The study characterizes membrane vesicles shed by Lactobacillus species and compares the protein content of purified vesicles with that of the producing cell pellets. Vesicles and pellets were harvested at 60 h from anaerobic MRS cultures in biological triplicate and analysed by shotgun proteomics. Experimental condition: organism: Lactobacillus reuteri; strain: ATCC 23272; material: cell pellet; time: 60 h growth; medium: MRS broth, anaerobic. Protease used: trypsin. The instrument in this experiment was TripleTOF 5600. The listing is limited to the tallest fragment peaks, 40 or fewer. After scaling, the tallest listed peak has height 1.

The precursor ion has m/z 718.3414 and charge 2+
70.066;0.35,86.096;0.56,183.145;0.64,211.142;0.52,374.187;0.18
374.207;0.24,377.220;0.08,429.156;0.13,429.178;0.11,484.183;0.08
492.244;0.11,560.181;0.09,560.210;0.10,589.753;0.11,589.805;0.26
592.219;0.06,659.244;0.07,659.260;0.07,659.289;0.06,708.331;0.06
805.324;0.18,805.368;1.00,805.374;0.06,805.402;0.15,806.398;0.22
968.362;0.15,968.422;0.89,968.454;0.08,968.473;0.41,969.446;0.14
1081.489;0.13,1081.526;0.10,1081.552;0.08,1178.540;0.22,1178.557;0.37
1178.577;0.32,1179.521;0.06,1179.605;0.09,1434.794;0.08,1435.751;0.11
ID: SGIPIYPSEDMVK
Probability: 99%
Theoretical neutral mass: 1434.7065 Da
Precursor error: -26.6 ppm
Explained intensity: 28%
Bond coverage: 7 of 12
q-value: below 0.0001
Source protein: Redox-sensing transcriptional repressor Rex (rex, A5VIE7)
Residues: 127-139
Protein's organism: Limosilactobacillus reuteri
Residues the ladder does not order: S1-I3, S8-E9, M11-K13
Marked peaks: 70.07 -> imm P, 86.10 -> imm L/I, 374.21 -> int(PIY), 377.22 -> y3, 429.16 -> int(PSED), 492.24 -> y4, 560.21 -> int(PSEDM), 589.81 -> y10^2+, 708.33 -> y6, 805.37 -> y7, 968.45 -> y8, 1081.53 -> y9, 1178.58 -> y10